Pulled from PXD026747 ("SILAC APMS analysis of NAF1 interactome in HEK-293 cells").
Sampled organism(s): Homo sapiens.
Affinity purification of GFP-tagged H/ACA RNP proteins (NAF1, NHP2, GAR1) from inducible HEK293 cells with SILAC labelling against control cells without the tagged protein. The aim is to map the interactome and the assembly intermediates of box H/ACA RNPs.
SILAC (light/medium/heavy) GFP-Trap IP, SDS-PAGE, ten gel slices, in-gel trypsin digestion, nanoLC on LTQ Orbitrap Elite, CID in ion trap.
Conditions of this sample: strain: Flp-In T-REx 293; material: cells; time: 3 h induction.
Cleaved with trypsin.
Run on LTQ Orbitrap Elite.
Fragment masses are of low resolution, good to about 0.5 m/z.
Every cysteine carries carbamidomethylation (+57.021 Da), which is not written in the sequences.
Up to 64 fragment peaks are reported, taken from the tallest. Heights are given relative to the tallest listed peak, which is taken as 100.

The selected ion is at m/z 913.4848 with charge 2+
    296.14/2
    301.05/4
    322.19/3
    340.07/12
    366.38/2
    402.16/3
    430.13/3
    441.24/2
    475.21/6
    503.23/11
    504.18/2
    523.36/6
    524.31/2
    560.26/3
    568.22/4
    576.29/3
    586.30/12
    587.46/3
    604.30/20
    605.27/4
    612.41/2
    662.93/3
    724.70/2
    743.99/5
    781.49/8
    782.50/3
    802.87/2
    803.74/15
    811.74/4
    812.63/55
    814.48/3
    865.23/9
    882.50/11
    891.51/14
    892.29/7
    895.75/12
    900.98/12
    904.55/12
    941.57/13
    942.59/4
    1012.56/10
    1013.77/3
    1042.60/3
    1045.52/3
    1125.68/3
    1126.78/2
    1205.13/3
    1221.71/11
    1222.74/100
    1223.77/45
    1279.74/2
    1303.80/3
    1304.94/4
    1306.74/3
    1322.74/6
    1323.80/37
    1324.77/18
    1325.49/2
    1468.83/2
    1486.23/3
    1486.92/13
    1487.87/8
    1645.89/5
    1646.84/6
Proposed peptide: TTHYTPLACGSNPLK[Label:2H(4)]R[Label:13C(6)] [near certain, 99%]
Modifications: a SILAC label on K15 and a heavy SILAC label on R16; Cleavages seen: 11 of 15; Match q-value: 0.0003; Species: Homo sapiens; Stretches of unproven order: S11-N12, P13-K15
Fragment ions: 523.36 -> y4 | 724.70 -> y6 | 781.49 -> y7 | 941.57 -> y8 | 1012.56 -> y9 | 1125.68 -> y10 | 1222.74 -> y11 | 1323.80 -> y12 | 1486.92 -> y13 | 743.99 -> y13²⁺ | 812.63 -> y14²⁺ | 340.07 -> b3 | 503.23 -> b4 | 604.30 -> b5 | 814.48 -> b7 | 1045.52 -> b9 | 1645.89 -> b15 | 1306.74 -> y12-NH3 | 1468.83 -> y13-H2O | 803.74 -> y14-H2O²⁺ | 322.19 -> b3-H2O | 586.30 -> b5-H2O | 475.21 -> a4 | 576.29 -> a5 | 904.55 -> parent-H2O²⁺ | 504.18 -> b4 iso1 | 524.31 -> y4 iso1 | 587.46 -> b5-H2O iso1 | 605.27 -> b5 iso1 | 782.50 -> y7 iso1 | 942.59 -> y8 iso1 | 1126.78 -> y10 iso1 | 1223.77 -> y11 iso1 | 1324.77 -> y12 iso1 | 1487.87 -> y13 iso1 | 1646.84 -> b15 iso1